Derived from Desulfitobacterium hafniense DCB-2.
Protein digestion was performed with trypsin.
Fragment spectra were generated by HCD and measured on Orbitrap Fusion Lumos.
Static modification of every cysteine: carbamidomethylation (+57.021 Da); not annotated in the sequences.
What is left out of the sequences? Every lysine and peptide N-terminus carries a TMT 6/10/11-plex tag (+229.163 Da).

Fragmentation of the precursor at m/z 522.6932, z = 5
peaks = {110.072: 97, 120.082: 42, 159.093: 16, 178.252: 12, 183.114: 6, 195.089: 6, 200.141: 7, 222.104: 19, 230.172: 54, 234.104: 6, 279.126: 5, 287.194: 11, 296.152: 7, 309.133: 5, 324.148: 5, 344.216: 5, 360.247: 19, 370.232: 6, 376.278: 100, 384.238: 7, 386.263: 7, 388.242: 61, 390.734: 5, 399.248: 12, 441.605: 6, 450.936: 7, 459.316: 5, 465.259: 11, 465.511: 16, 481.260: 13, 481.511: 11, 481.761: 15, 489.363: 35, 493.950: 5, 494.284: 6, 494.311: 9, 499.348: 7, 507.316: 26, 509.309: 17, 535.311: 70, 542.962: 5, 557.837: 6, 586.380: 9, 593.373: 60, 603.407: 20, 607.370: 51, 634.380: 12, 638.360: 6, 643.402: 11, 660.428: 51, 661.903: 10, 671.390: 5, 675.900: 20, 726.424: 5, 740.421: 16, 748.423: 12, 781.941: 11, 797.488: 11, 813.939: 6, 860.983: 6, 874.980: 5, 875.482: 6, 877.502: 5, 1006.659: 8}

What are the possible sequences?
GTFVNLRPVHEM[+15.9949]WHGNLK
Probability correct: 99%

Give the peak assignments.
imm H 110.072 | imm F 120.082 | imm W 159.093 | int. HG 195.089 | intact tag 230.172 | b1 287.194 | int. WH-CO 296.152 | int. HGN 309.133 | int. WH 324.148 | a2 360.247 | b2-H2O 370.232 | y1 376.278 | int. NLR 384.238 | b2 388.242 | y5-NH3++ 390.734 | y5++ 399.248 | b10+++ 450.936 | y2 489.363 | b11+++ 493.950 | b11+++ 13C 494.284 | a3 507.316 | b7++ 509.309 | b3 535.311 | b12+++ 542.962 | b8++ 557.837 | y3-NH3 586.380 | y3 603.407 | b9++ 607.370 | b4 634.380 | y4-NH3 643.402 | y4 660.428 | b10++ 675.900 | b11++ 740.421 | b5 748.423 | y5 797.488 | b12++ 813.939

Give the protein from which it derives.
Transcriptional regulator, GntR family (Dhaf_4635, B8FXN5), residues 69 to 86.